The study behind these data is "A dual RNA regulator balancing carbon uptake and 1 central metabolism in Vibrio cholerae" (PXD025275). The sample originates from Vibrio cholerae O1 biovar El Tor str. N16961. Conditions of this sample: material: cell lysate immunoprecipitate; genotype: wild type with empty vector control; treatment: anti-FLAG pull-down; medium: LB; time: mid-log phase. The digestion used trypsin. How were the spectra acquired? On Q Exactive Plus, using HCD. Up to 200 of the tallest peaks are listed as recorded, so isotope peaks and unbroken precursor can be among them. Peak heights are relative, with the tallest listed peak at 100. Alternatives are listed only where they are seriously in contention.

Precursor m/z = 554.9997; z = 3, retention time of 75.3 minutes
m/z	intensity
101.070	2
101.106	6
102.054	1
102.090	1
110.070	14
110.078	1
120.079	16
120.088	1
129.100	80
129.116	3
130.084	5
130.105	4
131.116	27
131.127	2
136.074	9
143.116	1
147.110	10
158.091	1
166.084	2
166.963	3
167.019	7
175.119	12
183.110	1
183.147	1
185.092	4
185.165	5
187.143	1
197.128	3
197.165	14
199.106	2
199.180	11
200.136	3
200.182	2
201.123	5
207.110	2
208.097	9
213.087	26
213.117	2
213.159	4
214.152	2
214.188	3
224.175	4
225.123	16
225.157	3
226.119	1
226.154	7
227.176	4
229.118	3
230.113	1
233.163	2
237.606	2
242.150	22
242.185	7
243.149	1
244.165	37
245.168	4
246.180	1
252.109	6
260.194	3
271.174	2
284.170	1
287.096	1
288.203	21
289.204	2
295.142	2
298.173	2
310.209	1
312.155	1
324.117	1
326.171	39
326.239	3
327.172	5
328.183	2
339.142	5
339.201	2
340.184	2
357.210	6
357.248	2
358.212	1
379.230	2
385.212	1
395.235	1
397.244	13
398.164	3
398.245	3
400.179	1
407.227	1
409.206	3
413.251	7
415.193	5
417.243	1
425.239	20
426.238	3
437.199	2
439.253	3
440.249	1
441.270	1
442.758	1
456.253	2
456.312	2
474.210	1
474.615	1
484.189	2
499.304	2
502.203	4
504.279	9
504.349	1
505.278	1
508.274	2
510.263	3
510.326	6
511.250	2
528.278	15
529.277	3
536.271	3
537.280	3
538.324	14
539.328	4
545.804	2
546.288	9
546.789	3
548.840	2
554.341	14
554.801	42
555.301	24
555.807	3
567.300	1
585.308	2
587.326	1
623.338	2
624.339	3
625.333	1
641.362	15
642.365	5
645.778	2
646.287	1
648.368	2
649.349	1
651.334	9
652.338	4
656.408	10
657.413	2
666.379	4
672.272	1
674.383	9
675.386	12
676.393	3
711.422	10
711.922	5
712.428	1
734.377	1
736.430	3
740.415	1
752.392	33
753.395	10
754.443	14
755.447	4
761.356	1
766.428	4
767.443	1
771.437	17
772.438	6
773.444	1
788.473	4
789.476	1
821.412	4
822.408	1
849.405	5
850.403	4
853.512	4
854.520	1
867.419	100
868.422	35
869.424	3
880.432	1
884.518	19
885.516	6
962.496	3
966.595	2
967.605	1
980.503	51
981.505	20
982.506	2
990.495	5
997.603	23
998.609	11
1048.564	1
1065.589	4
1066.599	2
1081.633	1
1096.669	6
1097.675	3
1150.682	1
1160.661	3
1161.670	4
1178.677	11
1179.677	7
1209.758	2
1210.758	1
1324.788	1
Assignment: IQPDLVLIDGNKIPK (99%)
Elemental formula: C76H131N19O22
Error: +3.4 ppm
Share of listed intensity explained: 19%
Backbone bonds with an ion: 11 of 14
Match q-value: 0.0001
Protein's organism: Vibrio cholerae
Residues the ladder does not order: I1-Q2, G10-K12
Assignments:
Q immonium: 101.070
K immonium: 101.106
y(1)-NH3: 130.084
y(1): 147.110
a(2): 214.152
b(2)-NH3: 225.123
y(2)-H2O: 226.154
b(2): 242.150
y(2): 244.165
y(2) isotope: 245.168
b(3): 339.201
y(3): 357.248
b(4)-NH3: 437.199
y(13)+++: 474.615
y(9)++: 499.304
y(10)++: 548.840
b(6)-H2O: 648.368
b(6)-NH3: 649.349
y(6): 656.408
y(6) isotope: 657.413
b(6): 666.379
y(13)++: 711.422
y(13)++ isotope: 711.922
y(13)++ 2nd isotope: 712.428
y(7): 771.437
y(7) isotope: 772.438
y(7) 2nd isotope: 773.444
y(8): 884.518
y(8) isotope: 885.516
y(9): 997.603
y(9) isotope: 998.609
y(10): 1096.669
y(10) isotope: 1097.675
y(11): 1209.758
y(11) isotope: 1210.758
y(12): 1324.788